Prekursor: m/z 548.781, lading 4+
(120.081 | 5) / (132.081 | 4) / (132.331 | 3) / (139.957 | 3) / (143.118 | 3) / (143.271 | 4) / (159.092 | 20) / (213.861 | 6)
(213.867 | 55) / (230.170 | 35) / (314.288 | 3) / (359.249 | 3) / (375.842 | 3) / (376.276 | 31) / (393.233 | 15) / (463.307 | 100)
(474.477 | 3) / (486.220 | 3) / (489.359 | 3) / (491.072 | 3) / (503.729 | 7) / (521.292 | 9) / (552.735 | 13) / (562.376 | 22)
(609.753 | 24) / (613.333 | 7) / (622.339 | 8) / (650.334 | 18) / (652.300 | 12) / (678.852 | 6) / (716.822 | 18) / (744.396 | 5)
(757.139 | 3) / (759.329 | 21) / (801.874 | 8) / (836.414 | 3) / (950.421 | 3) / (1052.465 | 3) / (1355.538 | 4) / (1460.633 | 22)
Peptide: (tmt)-YQEWMDNLEGIVSK(tmt) + a sodium ion in place of a proton (+21.982 Da) (site open)
Posterior probability: 90%
Measured neutral mass: 2191.095 Da
Fragment ions: 463.307 y2, 230.170 whole tag, 376.276 y1, 1460.633 b9, 562.376 y3, 159.092 imm(W), 650.334 b3, 393.233 b1, 521.292 b2, 622.339 a3, 613.333 y9^2, 678.852 y10^2, 359.249 y1-NH3, 950.421 b5-NH3, 836.414 b4

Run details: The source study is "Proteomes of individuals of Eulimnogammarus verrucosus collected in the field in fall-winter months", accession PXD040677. The sample: organism: Eulimnogammarus verrucosus; material: whole body; setting: lake littoral, field collected. Digested with trypsin. Mass spectrometer: Q Exactive HF. Multiply charged fragments may be listed at their singly charged m/z, since the data were charge-deconvoluted.